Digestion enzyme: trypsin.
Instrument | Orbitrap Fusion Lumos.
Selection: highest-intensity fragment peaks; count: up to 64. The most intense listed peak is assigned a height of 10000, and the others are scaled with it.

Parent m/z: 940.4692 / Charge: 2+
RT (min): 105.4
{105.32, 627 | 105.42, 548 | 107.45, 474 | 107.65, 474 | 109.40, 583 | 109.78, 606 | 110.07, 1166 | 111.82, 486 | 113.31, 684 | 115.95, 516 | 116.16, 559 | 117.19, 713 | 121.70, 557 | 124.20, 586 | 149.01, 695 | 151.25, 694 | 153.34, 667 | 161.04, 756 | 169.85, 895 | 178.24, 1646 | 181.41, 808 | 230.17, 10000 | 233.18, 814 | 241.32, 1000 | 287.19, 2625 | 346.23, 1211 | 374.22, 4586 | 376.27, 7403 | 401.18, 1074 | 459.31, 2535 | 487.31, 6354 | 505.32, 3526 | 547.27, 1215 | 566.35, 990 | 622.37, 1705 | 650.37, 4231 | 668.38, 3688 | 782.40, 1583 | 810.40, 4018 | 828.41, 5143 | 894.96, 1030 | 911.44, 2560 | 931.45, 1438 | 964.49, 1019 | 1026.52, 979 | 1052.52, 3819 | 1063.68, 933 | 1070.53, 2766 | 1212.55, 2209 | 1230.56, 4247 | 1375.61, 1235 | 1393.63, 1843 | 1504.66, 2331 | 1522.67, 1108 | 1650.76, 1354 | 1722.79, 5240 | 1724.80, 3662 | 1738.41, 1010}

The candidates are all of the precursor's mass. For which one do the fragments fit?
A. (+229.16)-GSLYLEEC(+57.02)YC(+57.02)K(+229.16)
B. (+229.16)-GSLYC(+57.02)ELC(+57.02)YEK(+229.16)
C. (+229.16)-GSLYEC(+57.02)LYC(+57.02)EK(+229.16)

Pick B, (+229.16)-GSLYC(+57.02)ELC(+57.02)YEK(+229.16).

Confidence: 0.99
Fragment matches:
- 376.27: y1
- 505.32: y2
- 668.38: y3
- 828.41: y4
- 1070.53: y6
- 1230.56: y7
- 1393.63: y8
- 287.19: b1
- 374.22: b2
- 487.31: b3
- 650.37: b4
- 810.40: b5
- 1052.52: b7
- 1212.55: b8
- 1375.61: b9
- 1504.66: b10
- 346.23: a2
- 459.31: a3
- 622.37: a4
- 782.40: a5
- 931.45: prec-H2O++
- 230.17: tag ion